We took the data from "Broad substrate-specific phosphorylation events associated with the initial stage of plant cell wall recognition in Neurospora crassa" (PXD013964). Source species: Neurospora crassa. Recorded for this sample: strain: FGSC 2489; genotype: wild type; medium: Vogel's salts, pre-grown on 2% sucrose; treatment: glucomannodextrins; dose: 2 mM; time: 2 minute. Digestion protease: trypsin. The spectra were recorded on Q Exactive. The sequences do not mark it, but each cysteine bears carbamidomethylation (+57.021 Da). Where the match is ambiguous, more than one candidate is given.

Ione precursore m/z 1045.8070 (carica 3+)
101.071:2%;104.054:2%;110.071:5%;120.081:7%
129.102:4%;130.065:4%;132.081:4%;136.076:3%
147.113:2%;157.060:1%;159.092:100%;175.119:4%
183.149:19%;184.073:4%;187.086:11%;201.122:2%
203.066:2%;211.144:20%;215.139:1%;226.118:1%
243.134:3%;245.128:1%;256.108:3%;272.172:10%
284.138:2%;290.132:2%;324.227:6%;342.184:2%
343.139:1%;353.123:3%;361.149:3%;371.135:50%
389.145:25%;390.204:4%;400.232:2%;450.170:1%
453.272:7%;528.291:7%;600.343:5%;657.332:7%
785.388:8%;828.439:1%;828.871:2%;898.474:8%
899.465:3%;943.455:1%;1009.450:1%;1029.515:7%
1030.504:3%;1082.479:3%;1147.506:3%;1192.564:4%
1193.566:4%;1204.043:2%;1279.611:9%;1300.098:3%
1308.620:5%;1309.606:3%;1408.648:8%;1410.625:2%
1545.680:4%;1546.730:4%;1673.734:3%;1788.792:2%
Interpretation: DSWMPIIEFLDDQHESYMLQEQQPR
Probability: 99%
Mods: none | Chemical formula: C138H203N35O45S2 | Precursor error: -3.9 ppm | Matched intensity: 82% | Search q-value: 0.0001 | Protein: Cell division control protein 12 (NCU03795, Q1K7H5) | Protein positions: 108-132 | Stretches of unproven order: D1-S2, P5-E8, F9-D11, D12-H14
Fragment matches: Imm-Q = 101.071, Imm-M = 104.054, Imm-H = 110.071, Imm-F = 120.081, Imm-Y = 136.076, Imm-W = 159.092, y1 = 175.119, internal PI-CO = 183.149, b2 = 203.066, internal PI = 211.144, internal IE-CO = 215.139, internal QP = 226.118, internal IE = 243.134, y2 = 272.172, internal PII = 324.227, internal MPI = 342.184, a3 = 361.149, b3-H2O = 371.135, b3 = 389.145, internal IEF = 390.204, y3 = 400.232, internal PIIE = 453.272, y4 = 528.291, internal PIIEF = 600.343, y5 = 657.332, y6 = 785.388, y13-NH3++ = 828.871, y7 = 898.474, y8 = 1029.515, y17++ = 1082.479, y9 = 1192.564, y9 isotope = 1193.566, y10 = 1279.611, y21-NH3++ = 1300.098, y21++ = 1308.620, y11 = 1408.648, y14 = 1788.792